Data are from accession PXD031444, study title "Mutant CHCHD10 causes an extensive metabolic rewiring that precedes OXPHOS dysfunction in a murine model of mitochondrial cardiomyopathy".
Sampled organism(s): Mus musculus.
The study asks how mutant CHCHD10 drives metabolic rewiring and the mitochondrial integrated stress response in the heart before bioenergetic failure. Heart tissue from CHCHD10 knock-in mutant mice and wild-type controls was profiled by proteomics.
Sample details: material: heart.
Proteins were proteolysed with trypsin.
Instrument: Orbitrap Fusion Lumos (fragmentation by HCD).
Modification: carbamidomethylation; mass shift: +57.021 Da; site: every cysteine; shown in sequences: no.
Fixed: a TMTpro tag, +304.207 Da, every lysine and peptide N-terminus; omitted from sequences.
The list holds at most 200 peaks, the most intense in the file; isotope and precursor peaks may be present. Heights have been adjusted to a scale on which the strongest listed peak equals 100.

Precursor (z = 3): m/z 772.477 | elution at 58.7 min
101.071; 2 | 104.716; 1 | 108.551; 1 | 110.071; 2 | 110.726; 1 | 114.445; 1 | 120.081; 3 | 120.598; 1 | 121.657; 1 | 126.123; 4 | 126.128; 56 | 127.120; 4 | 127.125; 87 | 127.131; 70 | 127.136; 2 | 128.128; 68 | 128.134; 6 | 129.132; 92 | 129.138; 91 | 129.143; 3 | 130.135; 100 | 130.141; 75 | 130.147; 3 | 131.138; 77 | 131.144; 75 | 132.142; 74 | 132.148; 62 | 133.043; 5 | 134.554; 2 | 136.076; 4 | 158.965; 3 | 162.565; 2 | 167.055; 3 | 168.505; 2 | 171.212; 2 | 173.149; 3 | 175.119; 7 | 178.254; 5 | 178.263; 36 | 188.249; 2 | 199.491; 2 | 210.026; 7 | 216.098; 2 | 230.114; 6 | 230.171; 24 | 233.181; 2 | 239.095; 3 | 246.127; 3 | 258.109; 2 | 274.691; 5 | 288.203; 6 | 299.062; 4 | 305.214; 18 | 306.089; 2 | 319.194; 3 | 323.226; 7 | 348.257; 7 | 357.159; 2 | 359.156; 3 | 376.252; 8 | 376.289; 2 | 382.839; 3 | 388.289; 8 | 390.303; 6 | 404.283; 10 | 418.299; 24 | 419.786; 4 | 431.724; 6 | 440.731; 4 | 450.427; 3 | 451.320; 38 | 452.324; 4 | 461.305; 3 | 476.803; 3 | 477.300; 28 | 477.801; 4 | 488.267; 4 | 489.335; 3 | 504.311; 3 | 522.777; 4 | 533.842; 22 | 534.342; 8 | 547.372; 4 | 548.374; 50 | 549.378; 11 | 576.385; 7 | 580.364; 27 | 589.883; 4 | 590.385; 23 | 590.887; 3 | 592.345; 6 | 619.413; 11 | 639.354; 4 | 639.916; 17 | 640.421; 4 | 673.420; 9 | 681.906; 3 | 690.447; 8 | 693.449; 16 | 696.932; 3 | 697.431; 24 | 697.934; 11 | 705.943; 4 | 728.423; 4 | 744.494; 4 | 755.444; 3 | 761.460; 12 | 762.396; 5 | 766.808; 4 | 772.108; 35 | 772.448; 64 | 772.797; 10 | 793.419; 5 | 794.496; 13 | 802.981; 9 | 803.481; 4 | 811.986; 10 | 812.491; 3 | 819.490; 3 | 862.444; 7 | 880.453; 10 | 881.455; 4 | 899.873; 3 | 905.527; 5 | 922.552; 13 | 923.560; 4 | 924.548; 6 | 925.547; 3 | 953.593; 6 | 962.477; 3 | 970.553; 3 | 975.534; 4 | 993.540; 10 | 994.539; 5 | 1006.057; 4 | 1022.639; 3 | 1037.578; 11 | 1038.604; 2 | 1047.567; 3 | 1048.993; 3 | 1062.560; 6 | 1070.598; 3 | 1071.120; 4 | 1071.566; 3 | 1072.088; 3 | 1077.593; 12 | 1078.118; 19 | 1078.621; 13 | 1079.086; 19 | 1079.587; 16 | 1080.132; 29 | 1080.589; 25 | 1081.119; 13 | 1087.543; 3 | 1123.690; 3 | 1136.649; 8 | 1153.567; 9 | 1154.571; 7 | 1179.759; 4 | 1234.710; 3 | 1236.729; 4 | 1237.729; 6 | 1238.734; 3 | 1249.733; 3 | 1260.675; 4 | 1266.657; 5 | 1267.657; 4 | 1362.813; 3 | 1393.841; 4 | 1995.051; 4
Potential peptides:
  TKDLIVDQTIEK: toss-up, 50%
  TKDLLVDQTIEK: toss-up, 50%
Fragment ions for the first candidate:
y1 +K 451.320
y2 +E 580.364
y3 +I 693.449
y4 +T 794.496
y5 +Q 922.552
y6 +D 1037.578
y7 +V 1136.649
y8 +I 1249.733
y9 +L 1362.813
y9++ 681.906
b2++ +TK 419.786
b3 +D 953.593
b3++ 477.300
b4++ +L 533.842
b5 +I 1179.759
b5++ 590.385
b6++ +V 639.916
b7++ +D 697.431
b8++ +Q 761.460
b9++ +T 811.986
y5-NH3 905.527
b9-H2O++ 802.981
imm. Q 101.071
whole tag 305.214
tag reporter 126.123
tag reporter 126.128
tag reporter 127.120
tag reporter 127.125
tag reporter 127.131
tag reporter 127.136
tag reporter 128.128
tag reporter 128.134
tag reporter 129.132
tag reporter 129.138
tag reporter 129.143
tag reporter 130.135
tag reporter 130.141
tag reporter 130.147
tag reporter 131.138
tag reporter 131.144
tag reporter 132.142
tag reporter 132.148
y1 isotope 452.324
b3++ isotope 477.801
b4++ isotope 534.342
b5++ isotope 590.887
b6++ isotope 640.421
b7++ isotope 697.934
b9-H2O++ isotope 803.481
b9++ isotope 812.491
y5 isotope 923.560